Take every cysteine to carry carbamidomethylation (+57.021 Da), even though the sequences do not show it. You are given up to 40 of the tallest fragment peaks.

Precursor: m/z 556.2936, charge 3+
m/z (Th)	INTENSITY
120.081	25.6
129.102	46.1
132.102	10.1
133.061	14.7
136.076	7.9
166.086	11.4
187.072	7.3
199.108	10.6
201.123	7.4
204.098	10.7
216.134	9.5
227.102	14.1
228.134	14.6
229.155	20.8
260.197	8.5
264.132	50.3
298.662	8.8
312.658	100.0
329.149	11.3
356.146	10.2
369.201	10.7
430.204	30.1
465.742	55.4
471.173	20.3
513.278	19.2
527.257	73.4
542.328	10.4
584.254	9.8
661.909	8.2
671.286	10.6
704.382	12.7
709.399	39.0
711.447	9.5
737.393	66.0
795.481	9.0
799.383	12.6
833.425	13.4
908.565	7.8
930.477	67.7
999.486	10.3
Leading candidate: SRGEPPLPEEDLSKL
Estimated probability: 99%
Close rivals: none close
Bonds covered: 8 of 14
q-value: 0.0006
Observed mass: 1665.859 Da
Specificity: one end was not made by the enzyme
Identified fragments: y1 at 132.102 | int GE at 187.072 | int EP-CO at 199.108 | int LS at 201.123 | int SK at 216.134 | int EP at 227.102 | y2 at 260.197 | b5++ at 264.132 | b6++ at 312.658 | int PEE at 356.146 | b7++ at 369.201 | b4 at 430.204 | y8++ at 465.742 | int PEED at 471.173 | y9-H2O++ at 513.278 | b5 at 527.257 | int PEEDL at 584.254 | int PEEDLS at 671.286 | y6 at 704.382 | a7 at 709.399 | b7 at 737.393 | y7 at 833.425 | y8 at 930.477

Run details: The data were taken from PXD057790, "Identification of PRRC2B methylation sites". Species sampled: Homo sapiens. Sample conditions: strain: HEK 293T; extract: chymotrypsin digest. Digestion protease: chymotrypsin. Measured on Q Exactive (HCD).